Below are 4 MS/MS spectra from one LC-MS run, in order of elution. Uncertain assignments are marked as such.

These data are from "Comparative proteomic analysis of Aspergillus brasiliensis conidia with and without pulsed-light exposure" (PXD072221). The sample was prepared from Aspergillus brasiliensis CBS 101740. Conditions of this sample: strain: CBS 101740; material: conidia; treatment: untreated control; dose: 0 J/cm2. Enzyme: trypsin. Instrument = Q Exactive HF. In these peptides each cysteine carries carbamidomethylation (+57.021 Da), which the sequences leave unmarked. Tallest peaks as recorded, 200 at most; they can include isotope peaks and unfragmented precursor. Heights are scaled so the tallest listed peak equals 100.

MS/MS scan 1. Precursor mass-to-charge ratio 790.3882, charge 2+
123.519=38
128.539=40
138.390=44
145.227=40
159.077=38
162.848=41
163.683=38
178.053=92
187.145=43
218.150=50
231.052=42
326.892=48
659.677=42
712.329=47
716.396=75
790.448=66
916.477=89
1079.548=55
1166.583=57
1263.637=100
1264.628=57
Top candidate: ASASPSYAETVNNLR (fairly confident, 90%)
Monoisotopic mass: 1578.7638 Da | Protein's organism: Aspergillus brasiliensis | Residues the ladder does not order: A1-S2, A3-S4, A8-E9, T10-R15
Marked peaks: y11 at 1263.637, y8 at 916.477, y6 at 716.396, y10 at 1166.583, y9 at 1079.548, b2 at 159.077

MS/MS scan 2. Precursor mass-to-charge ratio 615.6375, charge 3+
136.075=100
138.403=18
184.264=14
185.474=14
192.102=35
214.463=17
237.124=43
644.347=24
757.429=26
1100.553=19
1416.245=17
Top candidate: YTYSDLDDLIFNHVK at M+2 (tentative, 60%); or another sequence or form (tentative, 40%)
Marked peaks: immonium Y at 136.075, a2 at 237.124, y6 at 757.429, y5 at 644.347, y9 at 1100.553

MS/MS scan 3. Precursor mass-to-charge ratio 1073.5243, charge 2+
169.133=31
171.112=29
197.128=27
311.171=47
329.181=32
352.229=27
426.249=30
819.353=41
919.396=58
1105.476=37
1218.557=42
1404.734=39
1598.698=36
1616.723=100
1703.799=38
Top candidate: GIASISPSVDLWTNYCSFK at M+1 (fairly confident, 90%)
Monoisotopic mass: 2144.0248 Da | Protein's organism: Aspergillus brasiliensis | Residues the ladder does not order: G1-I2, A3-S4, I5-S6, P7-D10, T13-K19
Marked peaks: y13 at 1616.723, y7 at 919.396, b4-H2O at 311.171, y9 at 1218.557, y8 at 1105.476, b4 at 329.181, b2 at 171.112

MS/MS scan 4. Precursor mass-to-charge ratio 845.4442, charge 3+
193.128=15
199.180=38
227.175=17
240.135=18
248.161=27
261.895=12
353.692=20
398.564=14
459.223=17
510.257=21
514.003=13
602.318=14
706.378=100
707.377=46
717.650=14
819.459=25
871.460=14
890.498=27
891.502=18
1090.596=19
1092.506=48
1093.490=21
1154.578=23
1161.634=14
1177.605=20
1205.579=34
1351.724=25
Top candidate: ILEDLEDIEIPAASLAIPVFDTK + a sodium ion in place of a proton (+21.982 Da) (site open) (tentative, 40%); or another sequence or form (tentative, 60%)
Marked peaks: y6 at 706.378, b9 at 1092.506, y6 isotope at 707.377, a2 at 199.180, b10 at 1205.579, y2 at 248.161, y8 at 890.498, y7 at 819.459, y21^2+ at 1154.578, y4 at 510.257, y6^2+ at 353.692, y8 isotope at 891.502, int PAA at 240.135, int PVFD at 459.223, b2 at 227.175, y11 at 1161.634